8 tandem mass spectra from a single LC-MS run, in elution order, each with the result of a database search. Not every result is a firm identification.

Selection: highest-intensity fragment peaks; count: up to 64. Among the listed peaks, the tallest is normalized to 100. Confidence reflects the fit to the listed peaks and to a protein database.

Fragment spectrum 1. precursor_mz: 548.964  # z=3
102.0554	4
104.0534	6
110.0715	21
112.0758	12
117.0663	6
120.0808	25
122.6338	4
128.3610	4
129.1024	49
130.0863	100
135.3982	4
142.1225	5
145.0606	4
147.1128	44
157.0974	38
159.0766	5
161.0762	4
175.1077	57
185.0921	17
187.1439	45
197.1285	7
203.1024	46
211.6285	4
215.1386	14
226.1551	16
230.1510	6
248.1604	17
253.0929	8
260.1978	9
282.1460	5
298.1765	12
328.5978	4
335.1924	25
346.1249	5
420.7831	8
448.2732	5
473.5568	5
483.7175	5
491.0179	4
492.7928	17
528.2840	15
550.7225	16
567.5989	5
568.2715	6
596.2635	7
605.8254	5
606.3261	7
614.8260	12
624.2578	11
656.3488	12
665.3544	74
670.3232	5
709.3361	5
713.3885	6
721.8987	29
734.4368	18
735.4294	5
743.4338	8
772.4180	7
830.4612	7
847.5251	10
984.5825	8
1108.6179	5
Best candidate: TTITEDHLK[Carbamidomethyl]TISTK
Assignment confidence: 75%
Precursor neutral mass: 1643.870 Da
Fragment matches: 102.0554 imm E; 110.0715 imm H; 129.1024 y_1-H2O; 130.0863 y_1-NH3; 147.1128 y_1; 175.1077 a_2; 185.0921 b_2-H2O; 187.1439 internal-TI-CO; 197.1285 internal-TI-H2O; 203.1024 b_2; 215.1386 internal-TI; 230.1510 y_2-H2O; 248.1604 y_2; 253.0929 internal-DH; 298.1765 b_3-H2O; 335.1924 y_3; 346.1249 internal-TED; 448.2732 y_4; 492.7928 y_8 2+; 605.8254 y_10-H2O 2+; 606.3261 y_10-H2O 2+ iso1; 614.8260 y_10 2+; 656.3488 y_11-H2O 2+; 665.3544 y_11 2+; 713.3885 y_12-NH3 2+; 721.8987 y_12 2+; 734.4368 y_6; 772.4180 y_13 2+; 847.5251 y_7; 984.5825 y_8

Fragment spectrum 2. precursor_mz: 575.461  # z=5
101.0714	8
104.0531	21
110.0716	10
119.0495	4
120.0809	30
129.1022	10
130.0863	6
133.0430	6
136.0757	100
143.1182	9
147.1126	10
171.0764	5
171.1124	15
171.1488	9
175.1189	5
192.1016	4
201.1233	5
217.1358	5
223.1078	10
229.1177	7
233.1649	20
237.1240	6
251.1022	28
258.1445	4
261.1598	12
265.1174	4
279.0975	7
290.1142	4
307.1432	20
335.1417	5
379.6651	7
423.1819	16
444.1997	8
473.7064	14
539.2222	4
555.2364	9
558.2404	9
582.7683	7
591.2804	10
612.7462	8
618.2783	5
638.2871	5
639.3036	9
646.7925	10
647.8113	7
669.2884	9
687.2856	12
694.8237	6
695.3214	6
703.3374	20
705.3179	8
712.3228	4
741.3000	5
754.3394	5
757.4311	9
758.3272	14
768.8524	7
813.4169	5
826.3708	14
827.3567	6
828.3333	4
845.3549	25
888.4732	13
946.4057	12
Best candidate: LGSYC[Carbamidomethyl]IK[Carbamidomethyl]HFNQMLDYTSAENHC[Carbamidomethyl]K
Assignment confidence: 40%
Other candidates: LGSYC[Carbamidomethyl]IKH[Carbamidomethyl]FNQMLDYTSAENHC[Carbamidomethyl]K (confidence 25%)
Precursor neutral mass: 2872.269 Da
Fragment matches (first sequence): 101.0714 imm Q; 104.0531 imm M; 110.0716 imm H; 120.0809 imm F; 129.1022 y_1-H2O; 130.0863 y_1-NH3; 133.0430 imm C(cam); 136.0757 imm Y; 143.1182 a_2; 147.1126 y_1; 171.1124 b_2; 201.1233 internal-LD-CO; 223.1078 internal-SY-CO; 229.1177 internal-LD; 237.1240 internal-YT-CO; 251.1022 internal-SY; 258.1445 b_3; 265.1174 internal-YT; 279.0975 internal-DY; 290.1142 y_2-NH3; 307.1432 y_2; 335.1417 y_5-H2O 2+; 379.6651 y_6 2+; 423.1819 y_7 2+; 444.1997 y_3; 473.7064 y_8 2+; 555.2364 y_9 2+; 558.2404 y_4; 612.7462 y_10 2+; 639.3036 b_10 2+; 669.2884 y_11 2+; 687.2856 y_5; 694.8237 b_11-NH3 2+; 695.3214 b_11-NH3 2+ iso1; 703.3374 b_11 2+; 741.3000 y_6-NH3; 758.3272 y_6; 768.8524 b_12 2+; 828.3333 y_7-NH3; 845.3549 y_7; 946.4057 y_8

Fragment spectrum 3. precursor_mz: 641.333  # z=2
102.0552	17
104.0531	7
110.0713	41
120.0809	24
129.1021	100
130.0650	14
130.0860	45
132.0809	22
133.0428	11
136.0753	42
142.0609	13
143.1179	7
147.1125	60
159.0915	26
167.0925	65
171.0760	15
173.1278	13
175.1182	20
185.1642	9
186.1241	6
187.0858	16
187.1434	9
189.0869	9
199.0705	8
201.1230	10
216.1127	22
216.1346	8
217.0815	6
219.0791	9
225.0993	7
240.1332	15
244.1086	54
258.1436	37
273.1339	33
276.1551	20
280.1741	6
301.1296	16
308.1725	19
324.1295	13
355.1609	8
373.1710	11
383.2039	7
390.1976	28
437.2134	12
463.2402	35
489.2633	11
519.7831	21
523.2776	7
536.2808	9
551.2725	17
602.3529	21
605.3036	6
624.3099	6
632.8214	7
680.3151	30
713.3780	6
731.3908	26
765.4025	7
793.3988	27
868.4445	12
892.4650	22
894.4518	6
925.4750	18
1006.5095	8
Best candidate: no peptide assigned
Precursor neutral mass: 1280.651 Da

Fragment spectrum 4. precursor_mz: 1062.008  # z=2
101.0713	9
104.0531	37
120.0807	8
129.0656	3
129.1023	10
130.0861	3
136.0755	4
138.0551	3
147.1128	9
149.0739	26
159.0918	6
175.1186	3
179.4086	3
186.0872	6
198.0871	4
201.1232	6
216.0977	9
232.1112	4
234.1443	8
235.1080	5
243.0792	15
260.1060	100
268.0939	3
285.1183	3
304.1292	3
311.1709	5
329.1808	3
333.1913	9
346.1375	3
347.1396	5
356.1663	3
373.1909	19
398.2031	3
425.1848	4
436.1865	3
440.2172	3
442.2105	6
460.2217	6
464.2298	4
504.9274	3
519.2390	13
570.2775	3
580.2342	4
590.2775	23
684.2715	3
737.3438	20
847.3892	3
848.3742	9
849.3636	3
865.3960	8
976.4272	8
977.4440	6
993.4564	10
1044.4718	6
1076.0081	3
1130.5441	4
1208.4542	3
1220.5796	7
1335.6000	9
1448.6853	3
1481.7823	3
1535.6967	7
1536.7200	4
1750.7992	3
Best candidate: MQLSQSLDNLQQFAD[Dehydrated]STSK
Assignment confidence: 50%
Other candidates: MQLSQSLDNLQQFADS[Dehydrated]TSK (confidence 20%); MQLSQSLDNLQQFADST[Dehydrated]SK (confidence 15%)
Precursor neutral mass: 2122.001 Da
Fragment matches (first sequence): 101.0713 imm Q; 104.0531 imm M; 120.0807 imm F; 129.1023 y_1-H2O; 130.0861 y_1-NH3; 147.1128 y_1; 198.0871 internal-SQ-H2O; 201.1232 internal-LS; 216.0977 internal-SQ; 232.1112 a_2; 234.1443 y_2; 243.0792 b_2-NH3; 260.1060 b_2; 311.1709 internal-QLS-H2O; 329.1808 internal-QLS; 356.1663 b_3-NH3; 373.1909 b_3; 442.2105 b_4-H2O; 460.2217 b_4; 519.2390 y_5; 570.2775 b_5-H2O; 590.2775 y_6; 737.3438 y_7; 847.3892 y_8-H2O; 848.3742 y_8-NH3; 865.3960 y_8; 976.4272 y_9-NH3; 993.4564 y_9; 1130.5441 b_10; 1220.5796 y_11; 1335.6000 y_12; 1448.6853 y_13; 1750.7992 y_16

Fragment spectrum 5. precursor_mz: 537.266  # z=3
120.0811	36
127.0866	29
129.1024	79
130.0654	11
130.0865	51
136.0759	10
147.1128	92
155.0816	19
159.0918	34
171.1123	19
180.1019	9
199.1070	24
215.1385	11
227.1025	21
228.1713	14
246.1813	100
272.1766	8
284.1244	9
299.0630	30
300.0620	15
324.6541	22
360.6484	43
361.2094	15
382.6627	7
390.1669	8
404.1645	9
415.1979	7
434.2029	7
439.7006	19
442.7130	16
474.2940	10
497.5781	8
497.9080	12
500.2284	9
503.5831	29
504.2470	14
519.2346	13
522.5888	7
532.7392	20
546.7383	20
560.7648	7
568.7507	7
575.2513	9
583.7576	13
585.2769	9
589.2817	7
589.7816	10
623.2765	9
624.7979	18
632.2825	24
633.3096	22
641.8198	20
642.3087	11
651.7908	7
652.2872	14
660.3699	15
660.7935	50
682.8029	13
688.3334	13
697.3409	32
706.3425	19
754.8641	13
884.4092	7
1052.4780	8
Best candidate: TPELVADSVWIDVK with a potassium ion in place of a proton (+37.956 Da); the site is not settled
Assignment confidence: 90%
Protein: Complement C5 isoform X1 (c5, A0A1S3PRG9)
Precursor neutral mass: 1608.776 Da
Fragment matches: 129.1024 y_1-H2O; 130.0865 y_1-NH3; 147.1128 y_1; 159.0918 imm W; 171.1123 a_2; 199.1070 b_2; 228.1713 y_2-H2O; 246.1813 y_2; 361.2094 y_3; 415.1979 internal-WID; 474.2940 y_4; 500.2284 y_8 2+; 503.5831 y_13 3+; 585.2769 y_10 2+; 633.3096 y_11-NH3 2+; 641.8198 y_11 2+; 660.3699 y_5; 697.3409 y_12-H2O 2+; 706.3425 y_12 2+; 754.8641 y_13 2+; 1052.4780 y_9-H2O

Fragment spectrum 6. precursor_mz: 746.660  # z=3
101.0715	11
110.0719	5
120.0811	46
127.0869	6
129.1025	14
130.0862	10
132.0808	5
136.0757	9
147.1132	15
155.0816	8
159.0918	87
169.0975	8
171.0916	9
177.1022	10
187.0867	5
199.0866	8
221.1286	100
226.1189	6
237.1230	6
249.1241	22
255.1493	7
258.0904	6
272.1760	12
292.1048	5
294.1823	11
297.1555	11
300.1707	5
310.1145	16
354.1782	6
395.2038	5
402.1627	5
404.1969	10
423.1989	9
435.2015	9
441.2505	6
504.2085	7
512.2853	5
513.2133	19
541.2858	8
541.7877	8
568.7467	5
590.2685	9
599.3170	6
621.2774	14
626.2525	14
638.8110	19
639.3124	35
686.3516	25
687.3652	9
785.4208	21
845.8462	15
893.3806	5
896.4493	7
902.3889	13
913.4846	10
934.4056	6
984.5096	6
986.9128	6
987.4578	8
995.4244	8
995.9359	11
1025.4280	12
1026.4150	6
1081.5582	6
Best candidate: TFWLTYTGQDPC[Carbamidomethyl]LVNPC[Carbamidomethyl]K with a calcium ion in place of two protons (+37.947 Da) (unlocalised)
Assignment confidence: 40%
Precursor neutral mass: 2236.958 Da
Fragment matches: 101.0715 imm Q; 120.0811 imm F; 129.1025 y_1-H2O; 130.0862 y_1-NH3; 136.0757 imm Y; 147.1132 y_1; 159.0918 imm W; 221.1286 a_2; 249.1241 b_2; 258.0904 internal-PC[Carbamidomethyl]; 272.1760 internal-WL-CO; 300.1707 internal-WL; 404.1969 y_3; 435.2015 b_3; 626.2525 y_10-NH3 2+; 845.8462 y_14 2+; 893.3806 y_15-H2O 2+; 902.3889 y_15 2+; 986.9128 y_16-NH3 2+; 987.4578 y_8; 995.4244 y_16 2+

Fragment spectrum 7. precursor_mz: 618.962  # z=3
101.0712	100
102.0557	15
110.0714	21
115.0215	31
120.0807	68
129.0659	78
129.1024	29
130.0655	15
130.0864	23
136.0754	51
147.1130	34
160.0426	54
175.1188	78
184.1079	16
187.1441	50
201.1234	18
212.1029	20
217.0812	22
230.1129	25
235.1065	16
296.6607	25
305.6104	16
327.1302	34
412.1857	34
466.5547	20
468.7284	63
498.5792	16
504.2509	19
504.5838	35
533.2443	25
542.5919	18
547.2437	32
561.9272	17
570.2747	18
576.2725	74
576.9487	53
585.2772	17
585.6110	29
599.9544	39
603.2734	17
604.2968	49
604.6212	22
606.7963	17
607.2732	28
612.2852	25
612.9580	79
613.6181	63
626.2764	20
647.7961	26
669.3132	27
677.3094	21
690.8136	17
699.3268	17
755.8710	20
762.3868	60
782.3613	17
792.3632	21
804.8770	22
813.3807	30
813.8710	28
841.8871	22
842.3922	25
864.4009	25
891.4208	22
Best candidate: GATDINAAVLEGTAMLNR + a calcium ion in place of two protons (+37.947 Da) (site open)
Assignment confidence: 40%
Precursor neutral mass: 1853.864 Da
Fragment matches: 101.0712 a_2; 129.0659 b_2; 175.1188 y_1; 212.1029 b_3-H2O; 230.1129 b_3; 327.1302 b_4-H2O; 542.5919 y_15 3+; 576.2725 y_16 3+; 599.9544 y_17 3+; 606.7963 y_11 2+; 612.9580 prec-H2O 3+; 626.2764 b_7-NH3; 690.8136 y_13-NH3 2+; 699.3268 y_13 2+; 755.8710 y_14 2+; 762.3868 y_7; 804.8770 y_15-NH3 2+; 813.3807 y_15 2+

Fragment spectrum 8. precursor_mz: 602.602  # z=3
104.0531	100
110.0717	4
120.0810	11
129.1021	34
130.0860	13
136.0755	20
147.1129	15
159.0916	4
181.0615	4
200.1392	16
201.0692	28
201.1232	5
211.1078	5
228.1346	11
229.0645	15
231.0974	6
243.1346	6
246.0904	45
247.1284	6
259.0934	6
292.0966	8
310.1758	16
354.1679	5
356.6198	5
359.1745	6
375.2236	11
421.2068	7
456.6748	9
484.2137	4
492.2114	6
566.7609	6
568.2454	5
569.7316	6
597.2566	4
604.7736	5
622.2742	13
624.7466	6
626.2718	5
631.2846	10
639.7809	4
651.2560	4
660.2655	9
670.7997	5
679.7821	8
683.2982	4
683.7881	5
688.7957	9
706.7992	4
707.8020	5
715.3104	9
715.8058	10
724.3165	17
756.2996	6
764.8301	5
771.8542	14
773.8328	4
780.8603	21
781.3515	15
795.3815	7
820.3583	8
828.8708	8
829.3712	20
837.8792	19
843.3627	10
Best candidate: MNLADEISVVQEEYK and a calcium ion in place of two protons (+37.947 Da), position not fixed by the fragments
Assignment confidence: 90%
Protein: Alpha-2-macroglobulin (LOC106580921, A0A1S3NRT6)
Precursor neutral mass: 1804.784 Da
Fragment matches: 104.0531 imm M; 129.1021 y_1-H2O; 130.0860 y_1-NH3; 136.0755 imm Y; 147.1129 y_1; 200.1392 internal-NL-CO; 201.1232 internal-IS; 211.1078 y_3-H2O 2+; 228.1346 internal-NL; 229.0645 b_2-NH3; 231.0974 internal-EE-CO; 246.0904 b_2; 259.0934 internal-EE; 310.1758 y_2; 359.1745 b_3; 421.2068 y_3-H2O; 622.2742 y_10-H2O 2+; 631.2846 y_10 2+; 688.7957 y_11 2+; 715.3104 y_12-H2O 2+; 715.8058 y_12-NH3 2+; 724.3165 y_12 2+; 771.8542 y_13-H2O 2+; 780.8603 y_13 2+; 795.3815 y_6; 828.8708 y_14-H2O 2+; 829.3712 y_14-NH3 2+; 837.8792 y_14 2+

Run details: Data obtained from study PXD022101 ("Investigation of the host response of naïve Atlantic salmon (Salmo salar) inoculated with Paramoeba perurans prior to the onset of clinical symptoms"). Origin (species): Salmo salar. Sample conditions: material: blood serum. Proteolytic enzyme: trypsin. The measurements used Q Exactive as the mass spectrometer and HCD for fragmentation.